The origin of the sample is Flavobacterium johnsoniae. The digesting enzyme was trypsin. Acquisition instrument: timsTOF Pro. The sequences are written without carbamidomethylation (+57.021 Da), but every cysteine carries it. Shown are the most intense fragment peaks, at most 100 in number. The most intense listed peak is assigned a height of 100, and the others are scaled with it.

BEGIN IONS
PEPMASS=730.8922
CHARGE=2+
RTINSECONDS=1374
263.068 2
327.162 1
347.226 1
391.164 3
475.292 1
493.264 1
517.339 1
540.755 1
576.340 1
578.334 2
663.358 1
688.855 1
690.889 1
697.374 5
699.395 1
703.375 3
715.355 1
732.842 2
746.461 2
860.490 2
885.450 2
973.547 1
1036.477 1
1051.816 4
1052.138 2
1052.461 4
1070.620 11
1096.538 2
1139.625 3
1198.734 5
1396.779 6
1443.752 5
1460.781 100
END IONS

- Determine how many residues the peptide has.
  It contains 13 residues.

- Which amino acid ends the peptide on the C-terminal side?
  Lysine (K)

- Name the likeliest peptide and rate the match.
  M(ox)DKPINGITQISK, 0.99

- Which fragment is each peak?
  m/z 1460.781: prec
m/z 1070.620: y(10)
m/z 1198.734: y(11)
m/z 391.164: b(3)
m/z 1096.538: b(10)-18
m/z 860.490: y(8)
m/z 263.068: b(2)
m/z 885.450: b(8)
m/z 475.292: y(4)
m/z 576.340: y(5)
m/z 347.226: y(3)
m/z 715.355: b(6)

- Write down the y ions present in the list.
  y3, y4, y5, y8, y10 and y11.

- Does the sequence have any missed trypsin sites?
  Zero missed sites.